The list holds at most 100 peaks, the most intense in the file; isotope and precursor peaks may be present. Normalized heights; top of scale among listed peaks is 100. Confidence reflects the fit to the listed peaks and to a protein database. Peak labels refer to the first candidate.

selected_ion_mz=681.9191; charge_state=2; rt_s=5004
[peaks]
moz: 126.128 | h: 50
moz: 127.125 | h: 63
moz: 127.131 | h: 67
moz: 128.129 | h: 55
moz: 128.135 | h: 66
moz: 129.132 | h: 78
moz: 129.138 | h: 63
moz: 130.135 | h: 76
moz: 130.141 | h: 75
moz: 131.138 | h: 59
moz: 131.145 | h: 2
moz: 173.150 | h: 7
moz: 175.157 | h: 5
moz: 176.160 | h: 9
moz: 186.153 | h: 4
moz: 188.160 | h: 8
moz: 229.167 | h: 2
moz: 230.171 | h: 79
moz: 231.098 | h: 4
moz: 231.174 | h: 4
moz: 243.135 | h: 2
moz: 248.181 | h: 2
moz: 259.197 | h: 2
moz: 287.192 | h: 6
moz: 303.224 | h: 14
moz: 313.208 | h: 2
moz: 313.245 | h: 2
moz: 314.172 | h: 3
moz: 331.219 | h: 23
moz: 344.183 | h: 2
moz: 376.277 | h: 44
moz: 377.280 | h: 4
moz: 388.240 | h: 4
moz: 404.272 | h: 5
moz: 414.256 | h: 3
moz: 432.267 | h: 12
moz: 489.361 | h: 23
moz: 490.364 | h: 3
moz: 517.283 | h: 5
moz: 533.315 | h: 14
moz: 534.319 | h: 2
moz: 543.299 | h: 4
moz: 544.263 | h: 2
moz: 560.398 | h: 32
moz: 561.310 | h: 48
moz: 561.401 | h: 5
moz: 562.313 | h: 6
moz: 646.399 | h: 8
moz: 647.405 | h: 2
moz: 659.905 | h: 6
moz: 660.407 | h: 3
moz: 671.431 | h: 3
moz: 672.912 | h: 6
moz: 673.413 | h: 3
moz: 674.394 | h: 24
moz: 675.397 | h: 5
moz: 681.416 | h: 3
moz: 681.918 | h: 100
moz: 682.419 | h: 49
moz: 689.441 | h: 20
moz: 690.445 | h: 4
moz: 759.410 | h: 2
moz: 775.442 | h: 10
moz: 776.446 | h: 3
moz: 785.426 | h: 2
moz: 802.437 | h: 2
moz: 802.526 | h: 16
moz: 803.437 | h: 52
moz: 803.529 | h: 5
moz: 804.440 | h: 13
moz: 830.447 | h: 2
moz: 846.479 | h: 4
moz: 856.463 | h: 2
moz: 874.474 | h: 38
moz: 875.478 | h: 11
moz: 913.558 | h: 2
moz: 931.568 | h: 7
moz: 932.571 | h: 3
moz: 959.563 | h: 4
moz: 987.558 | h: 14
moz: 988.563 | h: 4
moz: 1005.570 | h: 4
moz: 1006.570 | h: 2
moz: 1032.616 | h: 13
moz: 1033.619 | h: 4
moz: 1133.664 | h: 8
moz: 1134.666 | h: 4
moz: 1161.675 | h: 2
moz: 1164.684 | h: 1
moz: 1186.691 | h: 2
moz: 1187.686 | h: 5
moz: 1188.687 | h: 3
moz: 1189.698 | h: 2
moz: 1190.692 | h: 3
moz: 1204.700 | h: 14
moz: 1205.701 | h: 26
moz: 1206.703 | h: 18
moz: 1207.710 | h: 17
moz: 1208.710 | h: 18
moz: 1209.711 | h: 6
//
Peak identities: 376.28 (y1 +K(+229.16)), 489.36 (y2 +L), 560.40 (y3 +A), 689.44 (y4 +E), 802.53 (y5 +L), 931.57 (y6 +E), 1032.62 (y7 +T), 331.22 (b1 +(+229.16)-T), 432.27 (b2 +T), 561.31 (b3 +E), 674.39 (b4 +L), 803.44 (b5 +E), 874.47 (b6 +A), 987.56 (b7 +L), 671.43 (y4-H2O), 913.56 (y6-H2O), 414.26 (b2-H2O), 543.30 (b3-H2O), 785.43 (b5-H2O), 856.46 (b6-H2O), 303.22 (a1), 404.27 (a2), 533.32 (a3), 646.40 (a4), 775.44 (a5), 846.48 (a6), 959.56 (a7), 672.91 (prec-H2O++), 681.92 (prec++), 231.10 (internal-TE), 243.14 (internal-EL), 314.17 (internal-LEA), 344.18 (internal-TEL), 230.17 (tag ion), 126.13 (tag reporter), 127.13 (tag reporter), 127.13 (tag reporter), 128.13 (tag reporter), 128.14 (tag reporter), 129.13 (tag reporter), 129.14 (tag reporter), 130.14 (tag reporter), 130.14 (tag reporter), 131.14 (tag reporter), 131.15 (tag reporter), 231.17 (tag ion isotope), 377.28 (y1 isotope), 490.36 (y2 isotope), 534.32 (a3 isotope), 561.40 (y3 isotope), 562.31 (b3 isotope), 647.41 (a4 isotope), 673.41 (prec-H2O++ isotope), 675.40 (b4 isotope), 682.42 (prec++ isotope), 690.45 (y4 isotope), 776.45 (a5 isotope), 803.53 (y5 isotope), 804.44 (b5 isotope), 875.48 (b6 isotope), 932.57 (y6 isotope), 988.56 (b7 isotope), 1033.62 (y7 isotope)
Shortlist:
1. (+229.16)-TTELEALK(+229.16) [0.99]
Precursor error: +4.7 ppm
Explained intensity: 87%
Protein: Neurofilament heavy polypeptide (Nefh, P19246)
Residues: 327-334
Organism: Mus musculus
Order not fixed by the main ion series: none

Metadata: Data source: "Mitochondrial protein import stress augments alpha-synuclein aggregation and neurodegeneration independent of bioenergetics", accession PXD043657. In terms of species, the sample is from Mus musculus. Experimental condition: material: spinal cord, Triton X-100 insoluble fraction; extract: 0.5% Triton X-100 insoluble fraction. Enzyme: trypsin. Source instrument: Orbitrap Fusion Lumos.